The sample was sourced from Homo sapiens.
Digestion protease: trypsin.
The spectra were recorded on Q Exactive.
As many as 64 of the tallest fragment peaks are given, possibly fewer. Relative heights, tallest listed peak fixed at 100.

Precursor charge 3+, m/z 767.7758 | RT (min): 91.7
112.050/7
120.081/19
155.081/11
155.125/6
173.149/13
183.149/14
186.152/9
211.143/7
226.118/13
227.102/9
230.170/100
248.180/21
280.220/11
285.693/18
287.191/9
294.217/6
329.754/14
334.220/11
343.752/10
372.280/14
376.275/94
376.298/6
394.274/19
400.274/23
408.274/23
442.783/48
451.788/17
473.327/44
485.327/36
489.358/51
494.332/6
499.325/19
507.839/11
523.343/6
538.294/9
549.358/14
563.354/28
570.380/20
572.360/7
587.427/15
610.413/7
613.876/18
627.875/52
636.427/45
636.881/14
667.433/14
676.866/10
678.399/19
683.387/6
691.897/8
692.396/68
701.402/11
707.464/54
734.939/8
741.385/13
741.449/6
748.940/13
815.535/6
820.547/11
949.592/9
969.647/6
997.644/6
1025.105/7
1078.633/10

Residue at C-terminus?
K, that is, lysine.

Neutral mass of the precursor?
2300.306 Da, which is the difference m/z − 1.00728 multiplied by 3.

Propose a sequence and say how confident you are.
(tmt)-K(tmt)VES(ph)LQEEIAFLK(tmt)
Reliability: 99%

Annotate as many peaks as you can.
120.081 = Imm-F, 230.170 = cleaved tag, 294.217 = b1++, 343.752 = b2++, 376.275 = y1, 408.274 = b3++, 442.783 = b4-H3PO4++, 489.358 = y2, 499.325 = b5-H3PO4++, 563.354 = b6-H3PO4++, 587.427 = b1, 627.875 = b7-H3PO4++, 636.427 = y3, 676.866 = b7++, 692.396 = b8-H3PO4++, 707.464 = y4, 741.385 = b8++, 748.940 = b9-H3PO4++, 815.535 = b3, 820.547 = y5, 949.592 = y6, 997.644 = b5-H3PO4, 1078.633 = y7

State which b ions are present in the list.
b1, b2, b3, b7 and b8.

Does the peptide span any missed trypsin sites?
The enzyme failed to cut after K1, giving a count of 1.

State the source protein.
Vimentin (VIM, P08670), residues 223 to 235.

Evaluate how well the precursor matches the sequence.
The theoretical value, m/z 767.7740, yields a relative error of +2.4 ppm.